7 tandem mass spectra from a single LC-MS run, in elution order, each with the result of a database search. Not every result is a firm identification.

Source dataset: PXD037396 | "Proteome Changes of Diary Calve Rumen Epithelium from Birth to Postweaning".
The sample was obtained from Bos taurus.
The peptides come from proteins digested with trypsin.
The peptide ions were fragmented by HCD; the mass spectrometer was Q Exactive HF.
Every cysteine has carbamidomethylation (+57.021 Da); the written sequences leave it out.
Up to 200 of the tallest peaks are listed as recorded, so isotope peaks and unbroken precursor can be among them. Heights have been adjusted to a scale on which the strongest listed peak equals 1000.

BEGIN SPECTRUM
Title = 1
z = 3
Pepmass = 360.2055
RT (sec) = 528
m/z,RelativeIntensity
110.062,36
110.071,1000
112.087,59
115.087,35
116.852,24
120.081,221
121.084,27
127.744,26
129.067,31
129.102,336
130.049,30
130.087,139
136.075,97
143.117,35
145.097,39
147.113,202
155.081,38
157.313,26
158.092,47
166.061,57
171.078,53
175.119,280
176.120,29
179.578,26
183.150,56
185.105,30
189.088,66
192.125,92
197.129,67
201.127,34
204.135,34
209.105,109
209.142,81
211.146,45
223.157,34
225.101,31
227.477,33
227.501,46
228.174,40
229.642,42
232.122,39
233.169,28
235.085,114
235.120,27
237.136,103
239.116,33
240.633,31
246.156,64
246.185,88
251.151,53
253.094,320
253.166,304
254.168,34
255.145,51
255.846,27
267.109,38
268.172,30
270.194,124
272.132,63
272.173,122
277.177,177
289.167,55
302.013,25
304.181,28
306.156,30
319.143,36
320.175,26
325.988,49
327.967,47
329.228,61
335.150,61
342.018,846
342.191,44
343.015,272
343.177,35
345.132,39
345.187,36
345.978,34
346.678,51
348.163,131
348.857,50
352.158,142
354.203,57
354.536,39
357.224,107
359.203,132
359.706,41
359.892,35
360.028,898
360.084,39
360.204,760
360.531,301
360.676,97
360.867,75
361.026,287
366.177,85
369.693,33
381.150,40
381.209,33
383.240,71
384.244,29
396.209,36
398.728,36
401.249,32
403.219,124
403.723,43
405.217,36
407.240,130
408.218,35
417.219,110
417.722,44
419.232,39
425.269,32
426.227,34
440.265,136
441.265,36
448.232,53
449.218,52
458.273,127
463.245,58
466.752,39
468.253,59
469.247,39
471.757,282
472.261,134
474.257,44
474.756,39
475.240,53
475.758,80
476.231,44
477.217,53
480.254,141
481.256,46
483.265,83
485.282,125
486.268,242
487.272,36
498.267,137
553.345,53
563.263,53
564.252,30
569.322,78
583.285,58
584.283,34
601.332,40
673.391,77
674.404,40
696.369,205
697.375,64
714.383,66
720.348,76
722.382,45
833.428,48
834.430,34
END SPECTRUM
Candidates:
* LRSEID[-18.0106]HVK (55%)
* LRSELD[-18.0106]HVK (15%)
* LRSE[-18.0106]IDHVK (10%)
Measured neutral mass: 1077.595 Da
Peak identities for the leading candidate: 147.11 is y1+, 246.19 is y2+, 383.24 is y3+, 192.13 is y3++, 480.25 is y4+, 240.63 is y4++, 722.38 is y6+, 405.22 is y7++, 483.27 is y8++, 270.19 is b2+, 357.22 is b3+, 486.27 is b4+, 696.37 is b6+, 833.43 is b7+, 417.22 is b7++, 466.75 is b8++, 129.10 is y1-H2O+, 130.09 is y1-NH3+, 232.12 is y4-NH3++, 396.21 is y7-H2O++, 474.26 is y8-H2O++, 253.17 is b2-NH3+, 468.25 is b4-H2O+, 469.25 is b4-NH3+, 235.12 is b4-NH3++, 408.22 is b7-H2O++, 329.23 is a3+, 458.27 is a4+, 354.20 is precursor-H2O+++, 360.20 is precursor+++, 110.07 is imm H, 112.09 is imm R-NH3, 254.17 is b2-NH3+ 13C, 354.54 is precursor-H2O+++ 13C, 384.24 is y3+ 13C, 417.72 is b7++ 13C, 474.76 is y8-H2O++ 13C, 481.26 is y4+ 13C, 487.27 is b4+ 13C, 697.38 is b6+ 13C, 834.43 is b7+ 13C

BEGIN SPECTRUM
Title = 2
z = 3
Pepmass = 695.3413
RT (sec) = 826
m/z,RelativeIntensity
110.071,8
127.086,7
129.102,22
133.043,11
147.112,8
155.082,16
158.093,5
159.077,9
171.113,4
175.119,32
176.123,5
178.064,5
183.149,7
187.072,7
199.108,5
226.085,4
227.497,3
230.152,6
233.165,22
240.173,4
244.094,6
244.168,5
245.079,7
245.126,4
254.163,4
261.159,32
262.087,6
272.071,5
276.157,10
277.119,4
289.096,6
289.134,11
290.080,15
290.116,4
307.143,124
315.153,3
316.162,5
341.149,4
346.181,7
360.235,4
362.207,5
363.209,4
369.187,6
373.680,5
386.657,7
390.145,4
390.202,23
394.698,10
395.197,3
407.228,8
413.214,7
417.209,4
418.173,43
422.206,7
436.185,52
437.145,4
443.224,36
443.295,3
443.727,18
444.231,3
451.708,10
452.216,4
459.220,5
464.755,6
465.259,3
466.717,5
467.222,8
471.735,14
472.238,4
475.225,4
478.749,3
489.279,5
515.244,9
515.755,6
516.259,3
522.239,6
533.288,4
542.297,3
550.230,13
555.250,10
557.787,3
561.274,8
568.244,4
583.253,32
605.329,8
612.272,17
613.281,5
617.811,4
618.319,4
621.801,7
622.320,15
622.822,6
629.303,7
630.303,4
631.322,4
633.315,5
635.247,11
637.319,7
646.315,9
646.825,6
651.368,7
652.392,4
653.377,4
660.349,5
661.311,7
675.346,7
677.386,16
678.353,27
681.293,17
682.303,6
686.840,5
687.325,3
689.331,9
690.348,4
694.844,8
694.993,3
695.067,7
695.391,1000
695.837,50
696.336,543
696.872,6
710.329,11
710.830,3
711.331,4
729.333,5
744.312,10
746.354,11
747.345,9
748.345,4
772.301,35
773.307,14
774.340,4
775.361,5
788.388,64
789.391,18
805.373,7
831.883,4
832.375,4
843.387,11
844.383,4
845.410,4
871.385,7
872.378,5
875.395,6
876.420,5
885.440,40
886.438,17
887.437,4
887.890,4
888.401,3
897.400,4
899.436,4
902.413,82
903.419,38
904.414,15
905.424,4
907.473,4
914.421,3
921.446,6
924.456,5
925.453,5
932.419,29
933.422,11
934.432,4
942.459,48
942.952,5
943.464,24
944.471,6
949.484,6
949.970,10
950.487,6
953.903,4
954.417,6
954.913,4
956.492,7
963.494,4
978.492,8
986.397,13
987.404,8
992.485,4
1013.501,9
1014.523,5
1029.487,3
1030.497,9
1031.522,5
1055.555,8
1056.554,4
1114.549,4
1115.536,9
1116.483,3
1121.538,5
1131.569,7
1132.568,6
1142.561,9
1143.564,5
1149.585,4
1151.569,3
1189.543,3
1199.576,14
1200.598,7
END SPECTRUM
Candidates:
* GEP[+15.9949]GPHGVQGPIGPP[+15.9949]GEEGKR (70%)
Measured neutral mass: 2083.002 Da
Peak identities: 175.12 is y1+, 360.24 is y3+, 489.28 is y4+, 618.32 is y5+, 675.35 is y6+, 788.39 is y7+, 394.70 is y7++, 885.44 is y8+, 443.22 is y8++, 942.46 is y9+, 471.74 is y9++, 1055.56 is y10+, 949.48 is y19++, 187.07 is b2+, 747.35 is b8+, 875.40 is b9+, 932.42 is b10+, 466.72 is b10++, 1029.49 is b11+, 515.24 is b11++, 1142.56 is b12+, 1199.58 is b13+, 158.09 is y1-NH3+, 924.46 is y9-H2O+, 660.35 is y13-H2O++, 436.19 is b5-H2O+, 729.33 is b8-H2O+, 914.42 is b10-H2O+, 159.08 is a2+, 689.33 is precursor-H2O+++, 561.27 is internal P[+15.9949]GPHGV, 110.07 is imm H, 176.12 is y1+ 13C, 395.20 is y7++ 13C, 443.73 is y8++ 13C, 444.23 is y8++ 13C2, 472.24 is y9++ 13C, 748.35 is b8+ 13C, 789.39 is y7+ 13C, 886.44 is y8+ 13C, 887.44 is y8+ 13C2, 925.45 is y9-H2O+ 13C, 933.42 is b10+ 13C, 934.43 is b10+ 13C2, 943.46 is y9+ 13C, 944.47 is y9+ 13C2, 1056.55 is y10+ 13C, 1143.56 is b12+ 13C

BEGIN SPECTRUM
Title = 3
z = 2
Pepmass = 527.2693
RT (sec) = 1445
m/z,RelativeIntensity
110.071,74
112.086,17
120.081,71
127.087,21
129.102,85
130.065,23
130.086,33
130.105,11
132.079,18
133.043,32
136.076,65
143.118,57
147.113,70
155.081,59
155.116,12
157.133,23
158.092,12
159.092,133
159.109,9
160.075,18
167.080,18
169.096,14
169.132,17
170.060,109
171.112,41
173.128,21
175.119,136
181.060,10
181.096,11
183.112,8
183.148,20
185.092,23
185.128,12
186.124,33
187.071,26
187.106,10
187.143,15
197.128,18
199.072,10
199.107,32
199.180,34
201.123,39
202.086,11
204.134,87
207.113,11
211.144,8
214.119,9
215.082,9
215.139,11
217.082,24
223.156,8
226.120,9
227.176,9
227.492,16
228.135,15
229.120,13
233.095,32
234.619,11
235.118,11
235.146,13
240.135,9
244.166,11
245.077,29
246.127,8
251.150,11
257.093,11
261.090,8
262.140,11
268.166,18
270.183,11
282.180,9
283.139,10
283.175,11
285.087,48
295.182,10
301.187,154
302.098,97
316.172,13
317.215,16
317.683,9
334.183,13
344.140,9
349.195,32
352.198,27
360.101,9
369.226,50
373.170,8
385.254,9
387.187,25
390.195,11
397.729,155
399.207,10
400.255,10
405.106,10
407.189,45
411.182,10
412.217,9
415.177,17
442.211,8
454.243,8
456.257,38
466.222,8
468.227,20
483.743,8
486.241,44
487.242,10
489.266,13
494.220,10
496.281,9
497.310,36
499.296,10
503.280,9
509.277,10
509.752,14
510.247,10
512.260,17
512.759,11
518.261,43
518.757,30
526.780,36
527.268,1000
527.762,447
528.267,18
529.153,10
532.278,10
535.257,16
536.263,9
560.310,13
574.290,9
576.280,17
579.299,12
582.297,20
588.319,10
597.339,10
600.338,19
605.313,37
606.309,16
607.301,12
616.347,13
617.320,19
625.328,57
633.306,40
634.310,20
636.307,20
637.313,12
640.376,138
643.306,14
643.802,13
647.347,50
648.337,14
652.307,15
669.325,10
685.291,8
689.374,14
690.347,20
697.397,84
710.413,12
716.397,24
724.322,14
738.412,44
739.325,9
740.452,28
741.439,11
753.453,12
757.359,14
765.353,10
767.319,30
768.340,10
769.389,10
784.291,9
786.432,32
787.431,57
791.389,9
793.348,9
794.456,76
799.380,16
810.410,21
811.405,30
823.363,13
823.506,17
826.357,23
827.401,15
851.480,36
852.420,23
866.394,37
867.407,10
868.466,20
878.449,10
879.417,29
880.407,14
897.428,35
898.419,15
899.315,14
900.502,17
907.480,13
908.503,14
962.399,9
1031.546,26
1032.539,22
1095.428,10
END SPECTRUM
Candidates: no peptide assigned
Measured neutral mass: 1052.524 Da

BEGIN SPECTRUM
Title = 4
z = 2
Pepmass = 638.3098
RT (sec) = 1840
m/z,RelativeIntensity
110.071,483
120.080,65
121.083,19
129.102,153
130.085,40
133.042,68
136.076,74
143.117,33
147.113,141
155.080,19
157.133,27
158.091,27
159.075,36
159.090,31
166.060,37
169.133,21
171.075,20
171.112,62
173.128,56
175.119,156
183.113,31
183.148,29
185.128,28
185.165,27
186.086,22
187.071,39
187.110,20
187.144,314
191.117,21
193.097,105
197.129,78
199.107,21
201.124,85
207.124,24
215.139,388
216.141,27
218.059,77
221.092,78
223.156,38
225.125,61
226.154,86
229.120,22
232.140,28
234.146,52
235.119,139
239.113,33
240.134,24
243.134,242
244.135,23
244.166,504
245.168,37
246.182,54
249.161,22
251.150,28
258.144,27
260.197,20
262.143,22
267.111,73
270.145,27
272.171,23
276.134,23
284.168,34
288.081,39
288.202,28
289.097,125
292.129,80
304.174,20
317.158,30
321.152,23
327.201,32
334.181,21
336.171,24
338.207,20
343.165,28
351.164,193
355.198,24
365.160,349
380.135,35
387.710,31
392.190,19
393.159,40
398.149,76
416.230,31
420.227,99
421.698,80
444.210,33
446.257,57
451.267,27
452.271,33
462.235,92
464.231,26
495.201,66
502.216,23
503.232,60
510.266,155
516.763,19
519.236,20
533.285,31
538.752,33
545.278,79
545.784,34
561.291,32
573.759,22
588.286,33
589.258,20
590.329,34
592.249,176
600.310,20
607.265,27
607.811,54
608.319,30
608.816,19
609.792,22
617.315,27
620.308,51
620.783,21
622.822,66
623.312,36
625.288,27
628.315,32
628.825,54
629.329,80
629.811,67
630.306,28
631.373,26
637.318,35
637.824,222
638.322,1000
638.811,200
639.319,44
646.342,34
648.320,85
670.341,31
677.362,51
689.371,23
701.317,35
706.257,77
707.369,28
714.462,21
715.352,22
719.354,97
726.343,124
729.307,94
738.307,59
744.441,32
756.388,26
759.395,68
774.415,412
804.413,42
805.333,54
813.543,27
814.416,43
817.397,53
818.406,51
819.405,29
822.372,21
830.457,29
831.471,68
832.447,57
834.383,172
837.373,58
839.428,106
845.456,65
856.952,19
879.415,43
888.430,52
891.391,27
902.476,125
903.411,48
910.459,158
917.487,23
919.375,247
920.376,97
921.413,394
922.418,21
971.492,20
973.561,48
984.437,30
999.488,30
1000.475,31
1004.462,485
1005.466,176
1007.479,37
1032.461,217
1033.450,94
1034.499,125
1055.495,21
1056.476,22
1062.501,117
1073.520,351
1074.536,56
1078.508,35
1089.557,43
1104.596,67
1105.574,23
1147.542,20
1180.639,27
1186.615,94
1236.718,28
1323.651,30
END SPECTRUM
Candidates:
* GEGPEVDVNLPK + a sodium ion in place of a proton (+21.982 Da) (site open) (40%)
Measured neutral mass: 1274.605 Da
Peak identities: 147.11 is y1+, 244.17 is y2+, 707.37 is y6+, 1089.56 is y10+, 545.28 is y10++, 187.07 is b2+, 805.33 is b8+, 919.38 is b9+, 1032.46 is b10+, 129.10 is y1-H2O+, 130.09 is y1-NH3+, 226.15 is y2-H2O+, 159.08 is a2+, 1004.46 is a10+, 245.17 is y2+ 13C, 545.78 is y10++ 13C, 920.38 is b9+ 13C, 1005.47 is a10+ 13C

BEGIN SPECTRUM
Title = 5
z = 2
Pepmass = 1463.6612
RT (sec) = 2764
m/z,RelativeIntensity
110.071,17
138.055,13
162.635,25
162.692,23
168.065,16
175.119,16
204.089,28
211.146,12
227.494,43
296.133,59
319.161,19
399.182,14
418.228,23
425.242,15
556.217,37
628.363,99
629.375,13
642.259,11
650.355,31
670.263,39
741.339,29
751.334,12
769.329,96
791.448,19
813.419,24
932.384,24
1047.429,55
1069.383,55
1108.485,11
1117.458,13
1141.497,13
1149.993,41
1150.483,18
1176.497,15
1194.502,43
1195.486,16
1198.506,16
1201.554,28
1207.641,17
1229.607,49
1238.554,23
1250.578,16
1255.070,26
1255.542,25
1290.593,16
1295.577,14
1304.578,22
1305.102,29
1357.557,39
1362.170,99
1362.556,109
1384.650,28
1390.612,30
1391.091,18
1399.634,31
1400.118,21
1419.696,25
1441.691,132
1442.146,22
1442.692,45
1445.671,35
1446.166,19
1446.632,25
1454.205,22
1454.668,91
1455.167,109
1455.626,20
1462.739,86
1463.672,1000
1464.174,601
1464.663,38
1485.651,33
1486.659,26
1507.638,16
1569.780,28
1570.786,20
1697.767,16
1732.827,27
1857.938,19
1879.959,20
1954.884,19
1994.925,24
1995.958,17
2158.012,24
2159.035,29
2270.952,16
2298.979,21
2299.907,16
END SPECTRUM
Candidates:
* GTHMENVYDFYKPDVTSEYPLVDGK and a sodium ion in place of a proton (+21.982 Da), position not fixed by the fragments (90%)
Measured neutral mass: 2925.308 Da
Peak identities: 319.16 is y3+, 418.23 is y4+, 628.36 is y6+, 1229.61 is y11+, 1441.69 is y13+, 1569.78 is y14+, 1732.83 is y15+, 1994.93 is y17+, 2158.01 is y18+, 1250.58 is y21++, 1384.65 is y23++, 296.13 is b3+, 556.22 is b5+, 670.26 is b6+, 769.33 is b7+, 932.38 is b8+, 1047.43 is b9+, 1194.50 is b10+, 1357.56 is b11+, 1485.65 is b12+, 2298.98 is b19+, 1149.99 is b19++, 1198.51 is b20++, 1255.07 is b21++, 1304.58 is b22++, 1390.61 is b24++, 751.33 is b7-H2O+, 1176.50 is b10-H2O+, 1295.58 is b22-H2O++, 741.34 is a7+, 1454.67 is precursor-H2O++, 1463.67 is precursor++, 211.15 is internal PL, 425.24 is internal PLVD, 110.07 is imm H, 1442.69 is y13+ 13C, 1455.17 is precursor-H2O++ 13C, 1464.17 is precursor++ 13C, 1486.66 is b12+ 13C, 1570.79 is y14+ 13C

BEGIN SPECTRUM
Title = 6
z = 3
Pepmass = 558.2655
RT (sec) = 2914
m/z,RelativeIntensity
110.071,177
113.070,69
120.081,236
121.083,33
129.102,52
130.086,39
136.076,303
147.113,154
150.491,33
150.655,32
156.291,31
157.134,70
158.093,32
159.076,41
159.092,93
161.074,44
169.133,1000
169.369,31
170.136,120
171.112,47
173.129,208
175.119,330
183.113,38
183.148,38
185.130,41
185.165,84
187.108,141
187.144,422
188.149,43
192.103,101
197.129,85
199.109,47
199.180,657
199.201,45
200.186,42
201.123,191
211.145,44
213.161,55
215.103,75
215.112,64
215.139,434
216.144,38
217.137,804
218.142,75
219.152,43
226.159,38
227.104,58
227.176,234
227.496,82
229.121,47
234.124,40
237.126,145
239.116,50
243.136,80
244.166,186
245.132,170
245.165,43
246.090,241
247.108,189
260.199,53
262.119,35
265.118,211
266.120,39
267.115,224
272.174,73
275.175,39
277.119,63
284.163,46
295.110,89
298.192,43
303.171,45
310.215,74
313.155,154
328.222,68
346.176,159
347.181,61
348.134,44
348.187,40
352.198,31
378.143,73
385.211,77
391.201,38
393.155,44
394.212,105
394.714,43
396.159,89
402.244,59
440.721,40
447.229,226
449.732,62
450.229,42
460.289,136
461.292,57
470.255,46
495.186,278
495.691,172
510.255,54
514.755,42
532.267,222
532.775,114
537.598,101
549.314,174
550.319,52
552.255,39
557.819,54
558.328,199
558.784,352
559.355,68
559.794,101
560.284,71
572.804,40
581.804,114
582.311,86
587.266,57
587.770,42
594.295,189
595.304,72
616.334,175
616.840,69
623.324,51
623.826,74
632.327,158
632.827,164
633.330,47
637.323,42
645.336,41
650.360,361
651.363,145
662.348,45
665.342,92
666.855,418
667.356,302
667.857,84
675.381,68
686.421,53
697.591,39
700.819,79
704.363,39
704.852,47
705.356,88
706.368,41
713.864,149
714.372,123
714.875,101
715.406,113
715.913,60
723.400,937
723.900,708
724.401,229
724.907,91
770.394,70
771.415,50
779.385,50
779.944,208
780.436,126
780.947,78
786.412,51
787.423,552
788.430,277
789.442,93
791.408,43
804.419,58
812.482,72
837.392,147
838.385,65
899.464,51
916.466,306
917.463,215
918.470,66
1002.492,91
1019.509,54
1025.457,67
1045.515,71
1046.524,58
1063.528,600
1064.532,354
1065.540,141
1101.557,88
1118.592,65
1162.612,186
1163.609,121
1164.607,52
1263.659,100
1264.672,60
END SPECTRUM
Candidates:
* TILTSMGMGDAFSQGR selected as M+1 (90%)
Share of listed intensity explained: 11% | Measured neutral mass: 1671.775 Da (M+1 peak)
Peak identities: 175.12 is y1+, 447.23 is y4+, 594.30 is y5+, 665.34 is y6+, 837.39 is y8+, 1025.46 is y10+, 215.14 is b2+, 328.22 is b3+, 704.36 is b7+, 158.09 is y1-NH3+, 215.11 is y2-NH3+, 197.13 is b2-H2O+, 310.22 is b3-H2O+, 187.14 is a2+, 552.26 is precursor-NH3+++, 120.08 is imm F, 121.08 is imm F 13C, 188.15 is a2+ 13C, 216.14 is b2+ 13C

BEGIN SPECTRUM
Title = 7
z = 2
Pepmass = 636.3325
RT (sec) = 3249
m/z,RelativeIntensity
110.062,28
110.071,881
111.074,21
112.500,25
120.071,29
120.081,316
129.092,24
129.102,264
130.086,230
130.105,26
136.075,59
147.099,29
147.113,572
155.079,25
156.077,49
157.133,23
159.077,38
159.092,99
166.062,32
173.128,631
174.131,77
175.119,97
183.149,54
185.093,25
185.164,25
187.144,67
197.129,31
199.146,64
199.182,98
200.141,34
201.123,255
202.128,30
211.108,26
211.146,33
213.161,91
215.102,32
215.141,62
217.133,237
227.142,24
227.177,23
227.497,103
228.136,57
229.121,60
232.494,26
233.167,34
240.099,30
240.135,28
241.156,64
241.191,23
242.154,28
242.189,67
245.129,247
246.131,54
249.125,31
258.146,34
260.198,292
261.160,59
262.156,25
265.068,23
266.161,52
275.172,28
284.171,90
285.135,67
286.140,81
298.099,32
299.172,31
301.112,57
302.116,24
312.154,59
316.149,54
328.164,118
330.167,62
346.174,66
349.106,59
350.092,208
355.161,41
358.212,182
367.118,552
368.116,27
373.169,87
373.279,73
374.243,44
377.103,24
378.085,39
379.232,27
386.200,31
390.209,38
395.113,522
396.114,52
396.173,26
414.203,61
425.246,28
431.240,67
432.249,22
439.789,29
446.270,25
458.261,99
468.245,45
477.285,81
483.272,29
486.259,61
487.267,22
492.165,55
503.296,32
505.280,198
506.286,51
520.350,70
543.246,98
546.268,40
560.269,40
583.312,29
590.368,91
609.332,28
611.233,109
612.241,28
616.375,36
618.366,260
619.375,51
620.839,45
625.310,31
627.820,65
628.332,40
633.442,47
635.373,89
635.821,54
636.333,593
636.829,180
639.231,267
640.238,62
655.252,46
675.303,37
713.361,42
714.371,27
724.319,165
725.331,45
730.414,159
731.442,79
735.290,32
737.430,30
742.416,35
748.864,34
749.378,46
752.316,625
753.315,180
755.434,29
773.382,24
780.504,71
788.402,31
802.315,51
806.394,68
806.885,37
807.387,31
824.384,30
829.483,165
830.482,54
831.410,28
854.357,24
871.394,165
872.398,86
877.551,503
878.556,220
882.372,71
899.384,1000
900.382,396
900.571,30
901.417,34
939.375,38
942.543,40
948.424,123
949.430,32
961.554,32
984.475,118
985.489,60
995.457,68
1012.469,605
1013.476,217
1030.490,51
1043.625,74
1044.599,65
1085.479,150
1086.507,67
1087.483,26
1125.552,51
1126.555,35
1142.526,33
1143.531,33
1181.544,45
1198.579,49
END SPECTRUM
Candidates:
* CD[-18.0106]HPFLFLIK (90%)
Share of listed intensity explained: 59% | Measured neutral mass: 1270.650 Da
Peak identities: 147.11 is y1+, 260.20 is y2+, 373.28 is y3+, 520.35 is y4+, 780.50 is y6+, 877.55 is y7+, 395.11 is b3+, 492.17 is b4+, 639.23 is b5+, 752.32 is b6+, 899.38 is b7+, 1012.47 is b8+, 1125.55 is b9+, 129.10 is y1-H2O+, 130.09 is y1-NH3+, 377.10 is b3-H2O+, 367.12 is a3+, 724.32 is a6+, 871.39 is a7+, 984.48 is a8+, 627.82 is precursor-NH3++, 636.33 is precursor++, 199.18 is internal LI-CO, 217.13 is internal PF-CO, 227.18 is internal LI, 233.17 is internal FL-CO, 245.13 is internal PF, 261.16 is internal FL, 358.21 is internal PFL, 374.24 is internal LFL, 505.28 is internal PFLF, 618.37 is internal PFLFL, 731.44 is internal PFLFLI, 110.07 is imm H, 120.08 is imm F, 111.07 is imm H 13C, 130.11 is y1-H2O+ 13C, 246.13 is internal PF 13C, 396.11 is b3+ 13C, 506.29 is internal PFLF 13C, 636.83 is precursor++ 13C, 640.24 is b5+ 13C, 753.32 is b6+ 13C, 872.40 is a7+ 13C, 878.56 is y7+ 13C, 900.38 is b7+ 13C, 1013.48 is b8+ 13C, 1126.56 is b9+ 13C